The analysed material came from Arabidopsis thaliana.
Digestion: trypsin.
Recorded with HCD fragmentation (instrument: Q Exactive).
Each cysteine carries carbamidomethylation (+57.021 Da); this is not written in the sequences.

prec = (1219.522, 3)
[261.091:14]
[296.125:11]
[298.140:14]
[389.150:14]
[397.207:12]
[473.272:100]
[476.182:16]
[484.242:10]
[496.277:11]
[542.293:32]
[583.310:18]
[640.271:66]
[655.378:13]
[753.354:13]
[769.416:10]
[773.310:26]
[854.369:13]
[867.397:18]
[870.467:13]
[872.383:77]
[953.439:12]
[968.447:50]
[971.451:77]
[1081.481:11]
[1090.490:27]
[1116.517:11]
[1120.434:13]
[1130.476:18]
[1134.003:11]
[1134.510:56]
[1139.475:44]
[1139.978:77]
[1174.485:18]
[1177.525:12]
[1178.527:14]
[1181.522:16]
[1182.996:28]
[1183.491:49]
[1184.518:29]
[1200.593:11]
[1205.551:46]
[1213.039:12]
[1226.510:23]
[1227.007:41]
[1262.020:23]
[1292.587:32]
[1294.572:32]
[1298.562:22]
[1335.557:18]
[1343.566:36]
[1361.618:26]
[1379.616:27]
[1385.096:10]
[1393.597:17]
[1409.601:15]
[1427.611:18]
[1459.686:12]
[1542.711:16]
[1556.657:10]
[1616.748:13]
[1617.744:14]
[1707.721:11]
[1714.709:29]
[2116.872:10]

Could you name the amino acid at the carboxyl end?
K = lysine.

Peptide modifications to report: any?
Yes, it has phosphorylation on S29.

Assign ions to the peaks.
473.27 = y4; 640.27 = y5; 753.35 = y6; 867.40 = y7; 968.45 = y8; 1184.52 = y10; 1298.56 = y11; 1427.61 = y12; 1556.66 = y13; 1714.71 = y15; 1139.48 = y20(2+); 1183.00 = y21(2+); 1226.51 = y22(2+); 1262.02 = y23(2+); 1343.57 = y24(2+); 261.09 = b2; 389.15 = b3; 476.18 = b4; 773.31 = b7; 872.38 = b8; 971.45 = b9; 1134.51 = b10; 1205.55 = b11; 1292.59 = b12; 1379.62 = b13; 542.29 = y5-98; 655.38 = y6-98; 769.42 = y7-98; 870.47 = y8-98; 1200.59 = y11-98; 1409.60 = y12-18; 1616.75 = y15-98; 1090.49 = y20-98(2+); 1130.48 = y20-18(2+); 1134.00 = y21-98(2+); 1174.49 = y21-17(2+); 1177.53 = y22-98(2+); 1213.04 = y23-98(2+); 1294.57 = y24-98(2+); 854.37 = b8-18; 953.44 = b9-18; 298.14 = int(PEA); 397.21 = int(PEAV); 496.28 = int(PEAVV); 1139.98 = y20(2+) M+1; 1183.49 = y21(2+) M+1; 1227.01 = y22(2+) M+1; 1617.74 = y15-98 M+1

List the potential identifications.
MEQSPEAVVYASSPSESYGTEENSETNLS(ph)PQTK
Match confidence: very high